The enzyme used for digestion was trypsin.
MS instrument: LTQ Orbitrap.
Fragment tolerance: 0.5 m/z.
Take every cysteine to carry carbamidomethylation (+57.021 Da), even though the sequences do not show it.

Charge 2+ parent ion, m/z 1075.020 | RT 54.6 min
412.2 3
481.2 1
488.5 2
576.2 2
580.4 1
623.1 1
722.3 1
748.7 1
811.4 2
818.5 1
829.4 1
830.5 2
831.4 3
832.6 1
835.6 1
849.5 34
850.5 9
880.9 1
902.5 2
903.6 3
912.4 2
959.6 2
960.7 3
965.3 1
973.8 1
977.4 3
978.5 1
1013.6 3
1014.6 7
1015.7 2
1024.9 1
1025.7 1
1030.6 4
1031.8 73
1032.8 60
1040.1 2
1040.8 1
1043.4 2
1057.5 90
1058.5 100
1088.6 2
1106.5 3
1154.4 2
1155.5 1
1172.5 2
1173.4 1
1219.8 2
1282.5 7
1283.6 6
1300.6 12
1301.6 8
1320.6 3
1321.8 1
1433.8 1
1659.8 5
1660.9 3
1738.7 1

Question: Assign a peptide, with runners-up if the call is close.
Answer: MAGETPELTLEQPPQDASTK(+6.02)
Reliability: secure

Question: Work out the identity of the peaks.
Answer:
ion	m/z
y4	412.2
y8-H2O	831.4
y8-H2O iso1	832.6
y8	849.5
y8 iso1	850.5
y9	977.4
y9 iso1	978.5
b10	1043.4
y10	1106.5
b11	1172.5
b11 iso1	1173.4
b12-H2O	1282.5
b12	1300.6
b12 iso1	1301.6
y12	1320.6
y12 iso1	1321.8
y15	1659.8
y15 iso1	1660.9